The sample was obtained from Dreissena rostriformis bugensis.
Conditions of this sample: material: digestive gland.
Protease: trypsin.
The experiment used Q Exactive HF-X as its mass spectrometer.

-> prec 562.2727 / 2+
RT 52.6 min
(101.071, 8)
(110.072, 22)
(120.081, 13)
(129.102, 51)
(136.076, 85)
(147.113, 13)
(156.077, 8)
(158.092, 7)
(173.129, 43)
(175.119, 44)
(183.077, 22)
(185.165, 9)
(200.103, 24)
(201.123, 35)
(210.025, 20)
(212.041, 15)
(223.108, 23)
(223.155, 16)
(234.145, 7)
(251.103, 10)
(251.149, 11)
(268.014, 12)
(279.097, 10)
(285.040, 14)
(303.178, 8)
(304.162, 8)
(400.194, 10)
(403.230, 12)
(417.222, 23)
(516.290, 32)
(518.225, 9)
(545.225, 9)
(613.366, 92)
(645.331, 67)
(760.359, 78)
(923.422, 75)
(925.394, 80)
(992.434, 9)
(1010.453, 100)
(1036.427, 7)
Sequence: ISYDEVNQR
ID confidence: 99%
Alternative assignments: none in contention
Mods: none | Chemical formula: C47H74N14O18 | Share of listed intensity explained: 59% | Protein: Mammalian ependymin-related protein 1 (DPMN_088272, A0A9D4KTT8)
Annotation: immonium Q 101.071 | immonium Y 136.076 | y1-NH3+ 158.092 | a2+ 173.129 | y1+ 175.119 | b2+ 201.123 | int SY-CO 223.108 | int SY 251.103 | int YD 279.097 | y2+ 303.178 | y3-NH3+ 400.194 | y3+ 417.222 | y4+ 516.290 | y5+ 645.331 | y6+ 760.359 | y7+ 923.422 | y8-H2O+ 992.434 | y8+ 1010.453